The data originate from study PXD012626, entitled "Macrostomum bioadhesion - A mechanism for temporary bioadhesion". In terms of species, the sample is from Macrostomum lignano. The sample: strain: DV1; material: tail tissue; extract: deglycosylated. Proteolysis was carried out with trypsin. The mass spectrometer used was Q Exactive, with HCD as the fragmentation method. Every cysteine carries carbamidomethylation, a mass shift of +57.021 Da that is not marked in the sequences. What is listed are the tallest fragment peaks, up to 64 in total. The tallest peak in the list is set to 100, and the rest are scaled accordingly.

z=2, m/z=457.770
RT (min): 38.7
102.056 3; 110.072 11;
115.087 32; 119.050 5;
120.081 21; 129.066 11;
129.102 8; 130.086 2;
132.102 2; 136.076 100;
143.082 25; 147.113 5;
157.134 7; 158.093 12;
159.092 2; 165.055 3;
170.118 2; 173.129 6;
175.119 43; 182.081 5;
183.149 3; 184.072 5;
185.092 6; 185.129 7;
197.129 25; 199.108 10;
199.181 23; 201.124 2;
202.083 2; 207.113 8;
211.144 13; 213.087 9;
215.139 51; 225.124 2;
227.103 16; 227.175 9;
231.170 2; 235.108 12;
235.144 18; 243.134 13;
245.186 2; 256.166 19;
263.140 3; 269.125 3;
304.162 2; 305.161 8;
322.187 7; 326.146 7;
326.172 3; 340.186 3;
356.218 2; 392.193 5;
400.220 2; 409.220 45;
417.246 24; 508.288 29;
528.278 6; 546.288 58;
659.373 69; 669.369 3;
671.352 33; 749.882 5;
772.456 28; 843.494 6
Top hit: AALLELER
Confidence: 99%
Modifications: none | Formula: C40H71N11O13 | Cleavages seen: 7 of 7 | Organism: Macrostomum lignano | Measured neutral mass: 913.525 Da
Ion assignments: 175.119 y1, 304.162 y2, 417.246 y3, 546.288 y4, 659.373 y5, 772.456 y6, 843.494 y7, 143.082 b2, 256.166 b3, 158.093 y1-NH3, 400.220 y3-NH3, 528.278 y4-H2O, 115.087 a2, 356.218 internal LLE, 102.056 imm. E